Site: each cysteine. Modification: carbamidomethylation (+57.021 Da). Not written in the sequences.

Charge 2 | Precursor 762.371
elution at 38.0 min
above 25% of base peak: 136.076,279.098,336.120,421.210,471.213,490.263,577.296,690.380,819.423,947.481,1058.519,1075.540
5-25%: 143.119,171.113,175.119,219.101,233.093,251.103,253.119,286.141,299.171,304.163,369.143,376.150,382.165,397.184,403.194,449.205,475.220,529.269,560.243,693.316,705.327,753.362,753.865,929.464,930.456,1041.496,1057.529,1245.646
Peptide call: YDGLQQQ[+0.9840]LSSVER (99%)
Mods: deamidation on Q7; Chemical formula: C64H102N18O25; Calculated monoisotopic mass: 1522.7264 Da; Explained intensity: 85%; Bond coverage: 10 of 12; Protein match: Testis-expressed protein 9 (TEX9, Q8N6V9); Position in protein: 264-276; Observed mass: 1522.727 Da; Order not shown by the fragments: Y1-D2, S10-V11
Identified fragments: {"947.48": "y8", "1075.54": "y9", "336.12": "b3", "819.42": "y7", "577.30": "y5", "690.38": "y6", "136.08": "imm(Y)", "421.21": "a4", "279.10": "b2", "1058.52": "y9-NH3", "490.26": "y4", "529.27": "y9-H2O++", "1245.65": "y11", "930.46": "y8-NH3", "449.21": "b4", "175.12": "y1", "251.10": "a2", "304.16": "y2", "1057.53": "y9-H2O", "929.46": "y8-H2O", "753.87": "parent-NH3++", "286.14": "int DGL", "143.12": "int GL-CO", "705.33": "b6", "299.17": "int GLQ", "753.36": "parent-H2O++", "171.11": "int GL"}

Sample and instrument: Organism(s): Homo sapiens. The proteins had been digested by trypsin. Fragmentation was done with HCD.